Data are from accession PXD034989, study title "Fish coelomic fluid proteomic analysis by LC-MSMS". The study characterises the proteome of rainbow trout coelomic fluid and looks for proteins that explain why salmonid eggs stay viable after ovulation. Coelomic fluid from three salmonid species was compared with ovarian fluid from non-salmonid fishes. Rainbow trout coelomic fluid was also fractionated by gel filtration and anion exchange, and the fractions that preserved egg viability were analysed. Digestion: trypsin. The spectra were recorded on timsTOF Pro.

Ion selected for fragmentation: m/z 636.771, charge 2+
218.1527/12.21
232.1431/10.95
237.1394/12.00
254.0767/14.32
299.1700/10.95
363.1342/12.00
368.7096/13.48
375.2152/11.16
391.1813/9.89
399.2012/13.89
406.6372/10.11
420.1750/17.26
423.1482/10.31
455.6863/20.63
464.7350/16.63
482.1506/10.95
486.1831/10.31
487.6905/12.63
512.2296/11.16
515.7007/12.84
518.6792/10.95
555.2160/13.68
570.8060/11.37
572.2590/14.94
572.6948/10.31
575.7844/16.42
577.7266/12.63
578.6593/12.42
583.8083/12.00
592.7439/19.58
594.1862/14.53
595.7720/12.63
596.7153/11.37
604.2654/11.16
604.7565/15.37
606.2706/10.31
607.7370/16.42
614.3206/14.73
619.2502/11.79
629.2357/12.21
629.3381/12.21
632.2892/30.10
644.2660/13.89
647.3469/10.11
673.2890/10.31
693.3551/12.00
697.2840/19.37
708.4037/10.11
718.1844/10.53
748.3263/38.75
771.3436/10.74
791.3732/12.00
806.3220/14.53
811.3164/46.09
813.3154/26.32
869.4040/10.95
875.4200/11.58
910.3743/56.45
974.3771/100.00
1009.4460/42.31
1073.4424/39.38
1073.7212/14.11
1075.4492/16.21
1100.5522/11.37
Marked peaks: 391.1813 is y3 | 811.3164 is y7 | 974.3771 is y8 | 487.6905 is y8(2+) | 1073.4424 is y9 | 299.1700 is b3 | 632.2892 is y6-CH4SO | 910.3743 is y8-CH4SO | 1009.4460 is y9-CH4SO | 592.7439 is y10-NH3(2+)
Match: AQVYDAM(ox)SEDK (0.90)
Modified residues: oxidation on M7
Explained intensity: 33%
Cleavages seen: 4 of 10